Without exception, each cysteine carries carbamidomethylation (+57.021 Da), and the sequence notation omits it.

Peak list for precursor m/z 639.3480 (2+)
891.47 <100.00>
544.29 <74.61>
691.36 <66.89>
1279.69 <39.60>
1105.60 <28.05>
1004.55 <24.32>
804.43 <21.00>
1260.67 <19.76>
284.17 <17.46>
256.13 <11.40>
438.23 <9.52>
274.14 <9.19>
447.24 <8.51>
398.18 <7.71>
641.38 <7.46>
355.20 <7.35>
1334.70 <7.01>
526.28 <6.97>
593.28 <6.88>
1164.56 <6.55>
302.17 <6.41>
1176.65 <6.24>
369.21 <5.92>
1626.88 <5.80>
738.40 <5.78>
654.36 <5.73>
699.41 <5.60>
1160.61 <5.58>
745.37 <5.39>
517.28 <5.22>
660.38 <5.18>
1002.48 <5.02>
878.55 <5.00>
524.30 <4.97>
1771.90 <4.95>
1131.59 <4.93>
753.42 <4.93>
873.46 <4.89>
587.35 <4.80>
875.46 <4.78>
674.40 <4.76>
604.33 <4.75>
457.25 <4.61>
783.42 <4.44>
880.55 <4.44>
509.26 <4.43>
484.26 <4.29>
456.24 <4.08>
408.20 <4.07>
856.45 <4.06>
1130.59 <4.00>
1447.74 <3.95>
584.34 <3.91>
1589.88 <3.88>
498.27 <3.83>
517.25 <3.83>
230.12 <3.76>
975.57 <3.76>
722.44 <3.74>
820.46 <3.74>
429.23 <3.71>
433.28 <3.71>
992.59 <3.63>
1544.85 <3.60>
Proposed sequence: TATLSLFPYHK, probability 99%
Modified residues: none
Theoretical neutral mass: 1276.6816 Da
Error: -0.1 ppm
Intensity explained: 60%
Bond coverage: 10 of 10
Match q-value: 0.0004
Protein's organism: Mus musculus
Specificity: one end was not made by the enzyme
Residues the ladder does not order: none
Peak identities: 284.17 y2 +HK, 447.24 y3 +Y, 544.29 y4 +P, 691.36 y5 +F, 804.43 y6 +L, 891.47 y7 +S, 1004.55 y8 +L, 1105.60 y9 +T, 1176.65 y10 +A, 274.14 b3 +TAT, 587.35 b6 +LSL, 1131.59 b10, 526.28 y4-H2O, 873.46 y7-H2O, 256.13 b3-H2O, 369.21 b4-H2O, 456.24 b5-H2O, 302.17 int TLS, 398.18 int PYH

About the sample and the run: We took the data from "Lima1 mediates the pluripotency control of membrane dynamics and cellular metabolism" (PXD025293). Sample species: Mus musculus. Proximity-biotinylated lysates (1 mg) digested with LysC/trypsin; biotinylated peptides enriched with anti-biotin antibody beads; C18 Stage tips; nanoElute C18 90 min gradient; timsTOF Pro positive mode PASEF. Sample details: treatment: proximity-dependent biotinylation of Lima1 interactors; extract: anti-biotin antibody enrichment of biotinylated peptides. The proteins had been digested by trypsin. Measured on timsTOF Pro. Note that fragments of known charge are reported as if singly charged.